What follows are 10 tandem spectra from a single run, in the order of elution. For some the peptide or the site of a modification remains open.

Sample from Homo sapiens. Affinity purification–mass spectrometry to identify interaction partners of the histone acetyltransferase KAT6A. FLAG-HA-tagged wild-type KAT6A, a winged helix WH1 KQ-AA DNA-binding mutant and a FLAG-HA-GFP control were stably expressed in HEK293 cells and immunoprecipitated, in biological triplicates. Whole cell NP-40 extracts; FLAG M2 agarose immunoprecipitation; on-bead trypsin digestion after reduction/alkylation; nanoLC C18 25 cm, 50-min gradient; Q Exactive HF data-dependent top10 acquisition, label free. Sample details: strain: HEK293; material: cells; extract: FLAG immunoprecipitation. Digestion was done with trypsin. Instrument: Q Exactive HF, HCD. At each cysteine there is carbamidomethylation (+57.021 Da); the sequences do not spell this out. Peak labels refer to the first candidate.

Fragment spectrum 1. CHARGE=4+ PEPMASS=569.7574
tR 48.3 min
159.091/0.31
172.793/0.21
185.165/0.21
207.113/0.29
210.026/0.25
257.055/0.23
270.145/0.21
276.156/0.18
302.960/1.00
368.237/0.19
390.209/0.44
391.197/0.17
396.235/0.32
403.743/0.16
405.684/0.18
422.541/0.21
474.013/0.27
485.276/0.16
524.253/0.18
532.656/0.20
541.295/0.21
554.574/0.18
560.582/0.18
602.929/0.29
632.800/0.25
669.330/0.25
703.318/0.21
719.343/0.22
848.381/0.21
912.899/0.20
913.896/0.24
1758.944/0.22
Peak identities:
270.145 b3-18
276.156 y4^2
632.800 y10^2
848.381 y14^2
912.899 y15^2
Sequence: SSLYEQMGDHKMAMDGYRR at M+1
Estimated confidence: 0.60
Neutral mass: 2275.000 Da (M+1 peak)

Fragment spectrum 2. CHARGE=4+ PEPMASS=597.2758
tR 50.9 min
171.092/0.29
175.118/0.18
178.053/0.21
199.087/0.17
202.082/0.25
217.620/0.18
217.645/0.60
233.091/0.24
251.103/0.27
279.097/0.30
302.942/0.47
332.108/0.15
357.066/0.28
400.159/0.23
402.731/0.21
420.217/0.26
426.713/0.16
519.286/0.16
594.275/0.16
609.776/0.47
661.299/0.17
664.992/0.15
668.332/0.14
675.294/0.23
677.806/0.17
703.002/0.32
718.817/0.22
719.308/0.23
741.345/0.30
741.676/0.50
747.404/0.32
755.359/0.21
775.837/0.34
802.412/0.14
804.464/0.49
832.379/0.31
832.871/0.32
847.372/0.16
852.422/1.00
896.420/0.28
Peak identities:
175.118 y1
202.082 internal NS
251.103 a2
279.097 b2
332.108 internal DDT
420.217 y4
426.713 y8^2
609.776 y12^2
668.332 y6
675.294 y13^2
703.002 y20^3
718.817 y14^2
741.345 y21^3
741.676 y21^3 13C
755.359 y7
775.837 y15^2
832.379 y16^2
852.422 y8
896.420 y17^2
Sequence: YDDTVKINSMGGDHPSFTSGTR at M+1
Estimated confidence: 0.99
Chemical formula: C100H153N29O37S; Explained intensity: 52%; Bonds covered: 13 of 21; From protein: Zinc finger protein 318 (ZNF318, Q5VUA4); Organism: Homo sapiens; Neutral mass: 2385.074 Da (M+1 peak); Stretches of unproven order: D3-V5, G11-H14, F17-T18, S19-T21

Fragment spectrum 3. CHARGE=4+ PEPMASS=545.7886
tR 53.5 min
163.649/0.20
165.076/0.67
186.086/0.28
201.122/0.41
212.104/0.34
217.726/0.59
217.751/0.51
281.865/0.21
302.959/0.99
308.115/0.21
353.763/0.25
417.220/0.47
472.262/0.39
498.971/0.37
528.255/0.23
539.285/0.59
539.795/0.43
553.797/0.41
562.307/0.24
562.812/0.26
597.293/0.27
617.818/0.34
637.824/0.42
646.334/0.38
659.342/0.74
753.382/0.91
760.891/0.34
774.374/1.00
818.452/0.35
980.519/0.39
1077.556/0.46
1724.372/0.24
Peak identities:
417.220 y3
472.262 b8^2
528.255 y4-18
553.797 b9^2
617.818 b10^2
637.824 b11-17^2
646.334 b11^2
659.342 y5
774.374 y6
Sequence: KTERLEVSYQGLDIENQR at M+2
Estimated confidence: 0.90
Chemical formula: C92H152N28O33; Explained intensity: 32%; Bonds covered: 7 of 17; From protein: Girdin (CCDC88A, Q3V6T2); Organism: Homo sapiens; Neutral mass: 2179.125 Da (M+2 peak); Stretches of unproven order: K1-S8, I14-E15, N16-R18

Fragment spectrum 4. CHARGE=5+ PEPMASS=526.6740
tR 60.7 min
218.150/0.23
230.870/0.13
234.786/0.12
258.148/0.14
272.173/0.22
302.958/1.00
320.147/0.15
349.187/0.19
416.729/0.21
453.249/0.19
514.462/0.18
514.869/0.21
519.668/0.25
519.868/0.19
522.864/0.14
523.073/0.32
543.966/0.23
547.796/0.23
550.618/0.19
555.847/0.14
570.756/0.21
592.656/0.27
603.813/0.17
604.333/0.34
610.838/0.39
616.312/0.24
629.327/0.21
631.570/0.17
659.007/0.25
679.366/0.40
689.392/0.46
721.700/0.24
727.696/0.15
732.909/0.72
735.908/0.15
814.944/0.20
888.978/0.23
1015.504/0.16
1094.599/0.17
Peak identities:
218.150 y2
349.187 y3
453.249 y12^3
522.864 precursor-17^5
570.756 b10-17^2
592.656 y16^3
610.838 y11^2
679.366 y12^2
735.908 y13^2
814.944 y15^2
Sequence: NTEDRHVFSAIHSTRDILSVMAK at M+2
Estimated confidence: 0.90
Chemical formula: C112H183N35O36S; Explained intensity: 24%; Bonds covered: 7 of 22; From protein: Phosphorylase b kinase regulatory subunit alpha, liver isoform (PHKA2, P46019); Organism: Homo sapiens; Neutral mass: 2628.334 Da (M+2 peak); Stretches of unproven order: N1-V7, S9-A10, S13-V20, A22-K23

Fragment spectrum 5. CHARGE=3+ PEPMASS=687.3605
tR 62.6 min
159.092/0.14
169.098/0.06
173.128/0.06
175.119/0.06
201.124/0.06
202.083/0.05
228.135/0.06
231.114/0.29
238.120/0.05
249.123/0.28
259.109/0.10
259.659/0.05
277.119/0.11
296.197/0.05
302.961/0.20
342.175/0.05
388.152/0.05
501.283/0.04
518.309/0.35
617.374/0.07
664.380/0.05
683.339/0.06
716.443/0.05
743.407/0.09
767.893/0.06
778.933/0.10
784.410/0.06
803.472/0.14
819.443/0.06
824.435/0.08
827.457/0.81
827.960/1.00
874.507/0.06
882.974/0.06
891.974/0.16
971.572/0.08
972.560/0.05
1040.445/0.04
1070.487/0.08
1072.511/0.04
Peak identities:
169.098 internal PA
175.119 y1
249.123 a2
259.109 b2-18
259.659 y4^2
277.119 b2
296.197 internal VVP
388.152 b3-18
501.283 y4-17
518.309 y4
617.374 y5
664.380 y12^2
716.443 y6
743.407 y14^2
778.933 y15^2
803.472 y7
827.457 y16^2
827.960 y16^2 13C
874.507 y8
882.974 y17-18^2
891.974 y17^2
971.572 y9
1070.487 b10-18
Sequence: EFEPASAREAPASVVPFVR at M+1
Estimated confidence: 0.99
Chemical formula: C93H143N25O28; Explained intensity: 74%; Bonds covered: 12 of 18; From protein: Ubiquitin carboxyl-terminal hydrolase 39 (USP39, Q53GS9); Organism: Homo sapiens; Neutral mass: 2059.060 Da (M+1 peak); Stretches of unproven order: E1-F2, S6-A7, R8-A10, P16-V18

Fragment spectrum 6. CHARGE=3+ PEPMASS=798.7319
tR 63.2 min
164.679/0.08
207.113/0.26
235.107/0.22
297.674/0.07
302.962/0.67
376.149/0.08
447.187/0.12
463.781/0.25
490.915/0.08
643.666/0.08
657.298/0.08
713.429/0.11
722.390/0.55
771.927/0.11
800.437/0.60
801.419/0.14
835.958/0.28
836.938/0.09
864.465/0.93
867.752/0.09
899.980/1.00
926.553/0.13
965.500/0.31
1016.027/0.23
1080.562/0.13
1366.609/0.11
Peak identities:
207.113 a2
235.107 b2
447.187 b4-18
463.781 y9^2
713.429 y7
722.390 y14^2
771.927 y15^2
800.437 y16^2
835.958 y17^2
864.465 y18^2
899.980 y19^2
926.553 y9
965.500 y20^2
1016.027 y21^2
1080.562 y22^2
Sequence: AYETMAGAGVPFSAN[Deamidated]GRPLASGIR
Estimated confidence: 0.90
Chemical formula: C104H164N30O33S; Explained intensity: 77%; Bonds covered: 11 of 23; From protein: Metastasis-associated protein MTA2 (MTA2, O94776); Organism: Homo sapiens; Neutral mass: 2393.174 Da; Stretches of unproven order: A1-Y2, P11-N15, G16-R17, P18-R24

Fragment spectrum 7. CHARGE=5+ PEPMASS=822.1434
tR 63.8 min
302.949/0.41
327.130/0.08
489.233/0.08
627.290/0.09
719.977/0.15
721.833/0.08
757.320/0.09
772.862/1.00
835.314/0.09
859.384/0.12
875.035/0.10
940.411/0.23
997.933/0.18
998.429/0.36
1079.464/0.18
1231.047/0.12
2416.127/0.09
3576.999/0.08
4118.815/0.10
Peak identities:
327.130 internal GDPG
627.290 y9^2
719.977 y17^3
772.862 y12^2
835.314 b8
875.035 y21^3
940.411 y15^2
997.933 y16^2
998.429 y16^2 13C
1079.464 y17^2
Sequence: SGWSSQSDYYASYYSSQYDYGDPGHWDRYHYSAR at M+2
Estimated confidence: 0.60
Neutral mass: 4105.681 Da (M+2 peak)

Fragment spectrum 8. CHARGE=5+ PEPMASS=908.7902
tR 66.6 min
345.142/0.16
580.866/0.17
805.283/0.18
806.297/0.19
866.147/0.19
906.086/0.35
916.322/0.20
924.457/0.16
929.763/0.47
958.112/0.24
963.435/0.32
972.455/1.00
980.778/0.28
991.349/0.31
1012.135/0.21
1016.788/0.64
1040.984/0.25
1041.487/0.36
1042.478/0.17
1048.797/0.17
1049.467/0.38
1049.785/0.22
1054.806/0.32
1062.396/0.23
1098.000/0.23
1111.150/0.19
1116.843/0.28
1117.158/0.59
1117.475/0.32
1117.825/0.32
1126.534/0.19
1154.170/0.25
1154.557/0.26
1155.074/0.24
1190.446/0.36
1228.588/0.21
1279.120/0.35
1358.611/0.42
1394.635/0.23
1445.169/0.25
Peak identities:
345.142 b3
805.283 b7
906.086 y21^3
916.322 b8-18
929.763 y22^3
963.435 y23^3
972.455 y15^2
991.349 b9
1016.788 y24^3
1040.984 y16^2
1041.487 y16^2 13C
1054.806 y25^3
1062.396 b10
1098.000 y17^2
1116.843 y26^3
1154.557 y18^2
1190.446 b11
1358.611 y21^2
Sequence: TQDTEDDEGAQWNCTACTFLNHPALIRCEQCEMPRHF at M+2
Estimated confidence: 0.85
Chemical formula: C188H281N57O65S5; Explained intensity: 53%; Bonds covered: 14 of 36; From protein: TGF-beta-activated kinase 1 and MAP3K7-binding protein 2 (TAB2, Q9NYJ8); Organism: Homo sapiens; Neutral mass: 4538.915 Da (M+2 peak); Stretches of unproven order: T1-D3, T4-D7, E8-G9, C17-F19, P23-F37

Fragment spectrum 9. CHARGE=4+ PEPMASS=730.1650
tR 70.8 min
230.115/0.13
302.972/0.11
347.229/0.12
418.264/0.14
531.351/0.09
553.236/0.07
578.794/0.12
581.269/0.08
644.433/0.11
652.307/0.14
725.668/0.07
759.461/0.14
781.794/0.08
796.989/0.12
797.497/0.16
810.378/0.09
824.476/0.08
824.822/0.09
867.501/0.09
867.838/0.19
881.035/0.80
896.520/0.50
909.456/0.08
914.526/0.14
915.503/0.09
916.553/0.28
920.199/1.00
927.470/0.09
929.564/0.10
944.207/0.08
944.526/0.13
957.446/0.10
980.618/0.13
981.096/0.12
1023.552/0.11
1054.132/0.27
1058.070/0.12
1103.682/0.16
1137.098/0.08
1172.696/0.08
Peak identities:
230.115 b3
347.229 y3
418.264 y4
531.351 y5
578.794 b11^2
644.433 y6
725.668 precursor-17^4
759.461 y7
781.794 y22^3
796.989 y15^2
797.497 y15^2 13C
810.378 b8
824.476 y23^3
867.501 y24^3
867.838 y24^3 13C
881.035 y17^2
896.520 y25^3
916.553 y18^2
920.199 y26^3
929.564 y9
957.446 b9
980.618 y19^2
1054.132 y20^2
1103.682 y21^2
1137.098 b22^2
Sequence: SAASEQHVFKAPAPRPSLLGLDLLASLK at M+1
Estimated confidence: 0.99
Chemical formula: C132H218N36O38; Explained intensity: 77%; Bonds covered: 17 of 27; From protein: Pre-mRNA-splicing factor ATP-dependent RNA helicase PRP16 (DHX38, Q92620); Organism: Homo sapiens; Neutral mass: 2916.631 Da (M+1 peak); Stretches of unproven order: S1-A2, P12-A13, P14-L19, G20-L21, S26-K28

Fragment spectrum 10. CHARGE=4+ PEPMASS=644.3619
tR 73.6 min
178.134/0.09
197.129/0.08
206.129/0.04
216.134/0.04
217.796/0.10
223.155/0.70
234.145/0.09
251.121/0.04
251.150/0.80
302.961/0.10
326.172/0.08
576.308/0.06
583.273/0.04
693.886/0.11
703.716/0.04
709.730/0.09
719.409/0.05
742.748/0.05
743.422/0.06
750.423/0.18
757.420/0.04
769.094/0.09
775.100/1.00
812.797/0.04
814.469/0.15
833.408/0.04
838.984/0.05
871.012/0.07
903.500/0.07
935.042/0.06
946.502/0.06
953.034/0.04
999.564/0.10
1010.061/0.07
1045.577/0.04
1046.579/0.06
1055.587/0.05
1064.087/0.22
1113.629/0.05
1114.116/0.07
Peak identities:
197.129 internal PV
216.134 y2-18
223.155 a2
234.145 y2
251.150 b2
326.172 internal PVE
576.308 b5
583.273 internal PVEEQ
693.886 y12^2
709.730 y18^3
742.748 y19^3
750.423 y13^2
775.100 y20^3
812.797 y21^3
814.469 y14^2
833.408 b7
871.012 y15^2
935.042 y16^2
946.502 b8
999.564 y17^2
1055.587 y18-17^2
1064.087 y18^2
1113.629 y19^2
Sequence: HLPVEEQLKLLLERLDEVNASK at M+1
Estimated confidence: 0.99
Chemical formula: C114H193N31O36; Explained intensity: 80%; Bonds covered: 11 of 21; From protein: Peregrin (BRPF1, P55201); Organism: Homo sapiens; Neutral mass: 2573.418 Da (M+1 peak); Stretches of unproven order: L11-A20, S21-K22